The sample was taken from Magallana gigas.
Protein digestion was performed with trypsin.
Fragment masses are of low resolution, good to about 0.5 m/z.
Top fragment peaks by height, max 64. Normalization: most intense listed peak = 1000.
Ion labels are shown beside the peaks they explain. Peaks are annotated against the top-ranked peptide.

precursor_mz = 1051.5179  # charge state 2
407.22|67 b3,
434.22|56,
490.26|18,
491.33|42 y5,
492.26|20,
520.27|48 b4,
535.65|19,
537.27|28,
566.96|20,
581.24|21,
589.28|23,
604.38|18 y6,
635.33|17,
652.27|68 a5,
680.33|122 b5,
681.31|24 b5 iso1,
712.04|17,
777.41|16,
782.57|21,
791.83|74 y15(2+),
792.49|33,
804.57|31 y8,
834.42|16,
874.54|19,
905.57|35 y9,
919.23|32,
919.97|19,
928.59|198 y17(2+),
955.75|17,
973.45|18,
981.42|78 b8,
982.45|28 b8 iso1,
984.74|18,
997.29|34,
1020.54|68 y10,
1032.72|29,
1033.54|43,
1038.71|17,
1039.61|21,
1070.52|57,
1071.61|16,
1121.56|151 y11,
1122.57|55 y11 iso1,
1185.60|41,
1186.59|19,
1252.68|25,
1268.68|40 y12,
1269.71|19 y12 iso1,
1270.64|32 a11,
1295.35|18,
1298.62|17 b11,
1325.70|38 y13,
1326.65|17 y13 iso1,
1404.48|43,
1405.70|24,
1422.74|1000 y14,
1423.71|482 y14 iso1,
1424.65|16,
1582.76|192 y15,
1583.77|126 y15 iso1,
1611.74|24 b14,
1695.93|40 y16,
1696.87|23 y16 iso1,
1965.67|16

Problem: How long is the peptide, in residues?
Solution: Peptide length = 19 residues.

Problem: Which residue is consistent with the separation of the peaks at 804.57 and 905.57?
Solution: The spacing comes out at 101.00. That corresponds to threonine (T), residue mass 101.05.

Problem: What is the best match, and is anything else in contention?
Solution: FVC(cam)LC(cam)PGFTDTSLLSSGLK, almost certain

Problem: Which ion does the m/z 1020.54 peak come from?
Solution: m/z 1020.54 is assigned as y10, that is, the last 10 residues (DTSLLSSGLK), charge 1+.

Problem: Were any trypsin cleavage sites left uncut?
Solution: None.

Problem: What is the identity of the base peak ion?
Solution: You are looking at y14 at m/z 1422.74, which corresponds to the last 14 residues (PGFTDTSLLSSGLK), charge 1+.

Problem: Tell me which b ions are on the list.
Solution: b3, b4, b5, b8, b11 and b14.